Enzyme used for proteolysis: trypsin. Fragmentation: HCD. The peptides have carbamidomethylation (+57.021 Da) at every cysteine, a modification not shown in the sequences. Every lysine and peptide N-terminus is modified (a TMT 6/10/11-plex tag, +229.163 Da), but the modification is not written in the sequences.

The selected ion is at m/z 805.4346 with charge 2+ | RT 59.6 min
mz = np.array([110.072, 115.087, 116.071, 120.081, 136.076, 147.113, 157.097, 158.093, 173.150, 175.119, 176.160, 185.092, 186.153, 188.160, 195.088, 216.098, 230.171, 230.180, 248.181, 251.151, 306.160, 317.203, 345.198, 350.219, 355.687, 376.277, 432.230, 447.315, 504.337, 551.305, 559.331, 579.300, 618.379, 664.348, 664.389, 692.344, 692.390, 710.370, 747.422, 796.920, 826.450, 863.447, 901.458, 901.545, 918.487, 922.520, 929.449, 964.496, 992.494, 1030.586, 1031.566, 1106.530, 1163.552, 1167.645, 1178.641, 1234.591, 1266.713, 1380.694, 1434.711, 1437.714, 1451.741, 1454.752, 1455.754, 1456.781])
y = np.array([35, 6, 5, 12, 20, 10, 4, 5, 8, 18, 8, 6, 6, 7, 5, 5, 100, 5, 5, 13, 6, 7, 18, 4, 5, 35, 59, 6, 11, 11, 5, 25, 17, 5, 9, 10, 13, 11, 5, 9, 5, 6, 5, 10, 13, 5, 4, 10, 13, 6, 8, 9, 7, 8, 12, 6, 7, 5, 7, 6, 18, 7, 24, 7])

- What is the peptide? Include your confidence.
    SDFLNGENGAK (99%)

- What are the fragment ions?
  376.277 -> y1, 447.315 -> y2, 504.337 -> y3, 618.379 -> y4, 747.422 -> y5, 918.487 -> y7, 1031.566 -> y8, 1178.641 -> y9, 317.203 -> b1, 432.230 -> b2, 579.300 -> b3, 692.390 -> b4, 863.447 -> b6, 992.494 -> b7, 1106.530 -> b8, 1163.552 -> b9, 1234.591 -> b10, 901.458 -> y7-NH3, 551.305 -> a3, 664.389 -> a4, 964.496 -> a7, 796.920 -> precursor-NH3^2, 120.081 -> imm(F), 230.171 -> cleaved tag